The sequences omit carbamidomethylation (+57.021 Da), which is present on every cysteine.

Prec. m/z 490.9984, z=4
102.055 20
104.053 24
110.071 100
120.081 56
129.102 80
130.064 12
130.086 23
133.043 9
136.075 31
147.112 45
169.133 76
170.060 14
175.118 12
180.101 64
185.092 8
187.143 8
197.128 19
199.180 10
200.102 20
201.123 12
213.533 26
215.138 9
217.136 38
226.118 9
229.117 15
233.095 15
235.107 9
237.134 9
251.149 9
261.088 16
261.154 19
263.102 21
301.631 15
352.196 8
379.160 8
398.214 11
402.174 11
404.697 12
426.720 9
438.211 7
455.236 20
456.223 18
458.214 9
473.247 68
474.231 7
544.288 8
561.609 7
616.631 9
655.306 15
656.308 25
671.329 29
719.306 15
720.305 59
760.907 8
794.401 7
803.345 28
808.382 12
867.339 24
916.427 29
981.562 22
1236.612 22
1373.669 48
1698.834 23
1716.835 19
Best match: LMETLHVESLHCLHNK 99%
Monoisotopic mass: 1959.9659 Da
Backbone bonds with an ion: 10 of 15
From protein: Alpha-2-antiplasmin isoform X1 (serpinf2.L, A0A1L8HD88)
Residues: 265-280
Taxon: Xenopus laevis
Measured neutral mass: 1959.964 Da
Residues whose order the peaks leave open: T4-L5, V7-L10, C12-L13
Peak labels: H immonium 110.071 | y1-H2O 129.102 | y11 1373.669 | y1 147.112 | a2 217.136 | y5 671.329 | M immonium 104.053 | y14-H2O 1698.834 | y1-NH3 130.086 | y10 1236.612 | E immonium 102.055 | y2 261.154 | y14 1716.835 | y6^2 404.697 | y6 808.382 | y3 398.214 | C(cam) immonium 133.043 | y15^3 616.631 | int. TLH 352.196 | y13^2 794.401

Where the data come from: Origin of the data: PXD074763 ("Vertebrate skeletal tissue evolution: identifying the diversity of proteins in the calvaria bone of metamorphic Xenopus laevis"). The sample was taken from Xenopus laevis. Cleaved with trypsin. Measurements were performed with Q Exactive HF-X as the instrument. Note that fragments of known charge are reported as if singly charged.